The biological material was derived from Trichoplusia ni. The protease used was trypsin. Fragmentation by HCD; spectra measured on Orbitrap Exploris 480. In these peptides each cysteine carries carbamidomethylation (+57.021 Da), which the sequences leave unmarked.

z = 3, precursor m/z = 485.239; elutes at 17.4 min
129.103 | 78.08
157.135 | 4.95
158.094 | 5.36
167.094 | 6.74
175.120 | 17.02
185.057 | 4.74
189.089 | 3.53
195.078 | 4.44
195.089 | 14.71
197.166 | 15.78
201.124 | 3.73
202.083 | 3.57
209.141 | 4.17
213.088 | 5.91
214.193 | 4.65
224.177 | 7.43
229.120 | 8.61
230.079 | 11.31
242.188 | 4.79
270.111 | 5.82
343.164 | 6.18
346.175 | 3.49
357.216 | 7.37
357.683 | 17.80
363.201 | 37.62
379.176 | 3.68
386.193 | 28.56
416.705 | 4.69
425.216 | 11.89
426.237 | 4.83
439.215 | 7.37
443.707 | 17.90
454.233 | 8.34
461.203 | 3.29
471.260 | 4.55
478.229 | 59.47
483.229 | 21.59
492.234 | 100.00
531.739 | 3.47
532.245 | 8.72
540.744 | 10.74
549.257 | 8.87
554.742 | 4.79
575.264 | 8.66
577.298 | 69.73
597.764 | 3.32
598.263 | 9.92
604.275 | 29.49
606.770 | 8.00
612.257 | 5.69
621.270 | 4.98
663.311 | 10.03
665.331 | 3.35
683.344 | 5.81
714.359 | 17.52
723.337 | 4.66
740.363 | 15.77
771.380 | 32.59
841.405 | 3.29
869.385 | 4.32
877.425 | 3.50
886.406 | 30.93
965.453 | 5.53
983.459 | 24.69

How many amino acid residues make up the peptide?
Number of residues: 13.

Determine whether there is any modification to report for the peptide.
Yes, as follows: deamidation on N6.

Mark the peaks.
175.12 y(1) +R; 363.20 y(3) +TS; 478.23 y(4) +D; 577.30 y(5) +V; 714.36 y(6) +H; 357.68 y(6) 2+; 771.38 y(7) +G; 386.19 y(7) 2+; 886.41 y(8) +N(deam); 443.71 y(8) 2+; 983.46 y(9) +P; 492.23 y(9) 2+; 549.26 y(10) 2+ +N; 606.77 y(11) 2+ +D; 663.31 y(12) 2+ +L; 242.19 b(2) +KL; 357.22 b(3) +D; 471.26 b(4) +N; 683.34 b(6) +PN(deam); 740.36 b(7) +G; 877.43 b(8) +H; 439.22 b(8) 2+; 158.09 y(1)-NH3; 346.18 y(3)-NH3; 461.20 y(4)-NH3; 869.39 y(8)-NH3; 965.45 y(9)-H2O; 483.23 y(9)-H2O 2+; 540.74 y(10)-NH3 2+; 597.76 y(11)-H2O 2+; 598.26 y(11)-NH3 2+; 224.18 b(2)-H2O; 454.23 b(4)-NH3; 665.33 b(6)-H2O; 723.34 b(7)-NH3; 214.19 a(2); 167.09 int GH-CO; 189.09 int TS; 195.09 int GH; 201.12 int LD-CO; 202.08 int DN-CO; 213.09 int PN(deam); 229.12 int LD; 230.08 int DN; 270.11 int PN(deam)G; 343.16 int LDN; 621.27 int PN(deam)GHVD

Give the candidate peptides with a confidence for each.
KLDNPN(deam)GHVDTSR (prob. 99%)

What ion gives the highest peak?
Ion y(9) 2+ is the peak at m/z 492.234: the last 9 residues (PNGHVDTSR), charge 2+.

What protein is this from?
Protein 4.1 homolog isoform X1 (LOC113494423, A0A7E5VJS5), residues 1462 to 1474.

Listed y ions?
y1, y3, y4, y5, y6, y7, y8, y9, y10, y11 and y12.